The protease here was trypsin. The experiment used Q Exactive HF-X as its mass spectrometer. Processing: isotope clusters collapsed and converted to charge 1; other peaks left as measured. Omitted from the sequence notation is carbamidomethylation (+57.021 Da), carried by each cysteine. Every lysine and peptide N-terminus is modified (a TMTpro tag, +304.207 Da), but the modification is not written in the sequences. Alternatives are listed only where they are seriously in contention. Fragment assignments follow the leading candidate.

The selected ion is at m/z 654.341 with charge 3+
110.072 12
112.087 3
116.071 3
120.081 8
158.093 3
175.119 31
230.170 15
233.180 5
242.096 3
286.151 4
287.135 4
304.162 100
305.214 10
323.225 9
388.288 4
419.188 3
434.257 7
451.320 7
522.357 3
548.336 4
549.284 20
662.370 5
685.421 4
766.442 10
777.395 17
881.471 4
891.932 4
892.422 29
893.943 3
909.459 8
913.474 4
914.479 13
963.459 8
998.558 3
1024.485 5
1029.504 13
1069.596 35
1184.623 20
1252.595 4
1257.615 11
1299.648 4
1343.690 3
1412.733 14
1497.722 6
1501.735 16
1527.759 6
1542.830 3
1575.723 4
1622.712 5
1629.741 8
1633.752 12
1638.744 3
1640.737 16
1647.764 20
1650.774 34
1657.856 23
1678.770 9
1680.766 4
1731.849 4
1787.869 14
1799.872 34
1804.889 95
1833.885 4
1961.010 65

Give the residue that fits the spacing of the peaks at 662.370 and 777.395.
The gap equals 115.025 and corresponds to aspartate (D), which has a residue mass of 115.027.

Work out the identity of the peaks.
175.119 y1+ +R | 304.162 y2+ +E | 419.188 y3+ +D | 998.558 y5+ +FK | 1069.596 y6+ +A | 1184.623 y7+ +D | 1299.648 y8+ +D | 1412.733 y9+ +L | 1527.759 y10+ +D | 434.257 b1+ +E | 549.284 b2+ +D | 662.370 b3+ +L | 777.395 b4+ +D | 892.422 b5+ +D | 963.459 b6+ +A | 1542.830 b8+ +FK | 1657.856 b9+ +D | 158.093 y1-NH3+ | 286.151 y2-H2O+ | 287.135 y2-NH3+ | 1961.010 parent+ | 548.336 int. KD | 766.442 int. DAFK | 112.087 imm. R-NH3 | 120.081 imm. F | 305.214 whole tag

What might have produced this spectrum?
  EDLDDAFKDER (prob. 0.99)

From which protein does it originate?
Tensin-1 isoform X1 (TNS1, A0A9F5IFA6), residues 390 to 400.

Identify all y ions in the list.
y1, y2, y3, y5, y6, y7, y8, y9 and y10.

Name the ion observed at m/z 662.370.
m/z 662.370 represents b3+, namely the first 3 residues (EDL), charge 1+.

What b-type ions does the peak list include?
b1, b2, b3, b4, b5, b6, b8 and b9.